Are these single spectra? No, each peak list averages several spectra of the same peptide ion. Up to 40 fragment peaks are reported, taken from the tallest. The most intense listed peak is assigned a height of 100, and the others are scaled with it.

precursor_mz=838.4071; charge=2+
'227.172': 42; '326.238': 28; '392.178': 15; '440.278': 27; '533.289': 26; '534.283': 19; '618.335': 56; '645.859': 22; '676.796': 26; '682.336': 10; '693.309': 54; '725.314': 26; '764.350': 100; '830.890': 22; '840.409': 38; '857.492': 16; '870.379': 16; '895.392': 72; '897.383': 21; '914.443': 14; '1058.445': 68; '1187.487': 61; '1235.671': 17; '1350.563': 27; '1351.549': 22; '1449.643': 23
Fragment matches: 227.172 (b2), 326.238 (b3), 392.178 (internal VYE), 533.289 (y5), 534.283 (y5 iso1), 618.335 (b5), 693.309 (y6), 725.314 (y12++), 764.350 (y7), 895.392 (y8), 1058.445 (y9), 1187.487 (y10), 1350.563 (y11), 1351.549 (y11 iso1), 1449.643 (y12)
Call: LLVYEYMAC[+57.0215]GSLEK, probability 99%
Mods: carbamidomethylation on C9 | Monoisotopic mass: 1674.7997 Da | Share of listed intensity explained: 74% | Backbone bonds with an ion: 8 of 13 | Order not fixed by the main ion series: G10-K14

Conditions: Taxonomy: Zea mays. Fragmentation | CID.